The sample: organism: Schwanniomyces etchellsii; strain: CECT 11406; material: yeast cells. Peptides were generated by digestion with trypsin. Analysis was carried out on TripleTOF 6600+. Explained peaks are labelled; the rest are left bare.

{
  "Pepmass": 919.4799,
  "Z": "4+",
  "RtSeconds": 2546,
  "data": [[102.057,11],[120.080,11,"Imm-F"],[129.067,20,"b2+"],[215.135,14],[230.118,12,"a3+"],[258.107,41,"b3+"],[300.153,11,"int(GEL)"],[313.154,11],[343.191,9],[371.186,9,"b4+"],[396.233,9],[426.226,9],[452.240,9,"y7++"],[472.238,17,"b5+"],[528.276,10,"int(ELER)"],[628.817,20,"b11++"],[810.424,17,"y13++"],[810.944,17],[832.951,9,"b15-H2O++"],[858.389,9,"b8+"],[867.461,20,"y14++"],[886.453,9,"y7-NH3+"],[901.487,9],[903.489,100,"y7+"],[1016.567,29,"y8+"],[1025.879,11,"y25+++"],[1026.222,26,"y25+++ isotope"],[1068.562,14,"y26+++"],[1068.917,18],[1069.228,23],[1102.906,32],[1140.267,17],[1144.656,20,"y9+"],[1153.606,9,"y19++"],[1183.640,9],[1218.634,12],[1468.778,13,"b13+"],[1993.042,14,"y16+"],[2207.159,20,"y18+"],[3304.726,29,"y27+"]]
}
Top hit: AGELTQEELERIVTIMQNPTNYKIPAWFLNR [0.99]
Formula: C165H260N44O49S | Calculated monoisotopic mass: 3673.8927 Da | Explained intensity: 72% | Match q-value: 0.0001 | Measured neutral mass: 3673.890 Da | Residues whose order the peaks leave open: A1-G2, L9-R11, T14-I15, M16-Q17, P19-Y22, P25-R31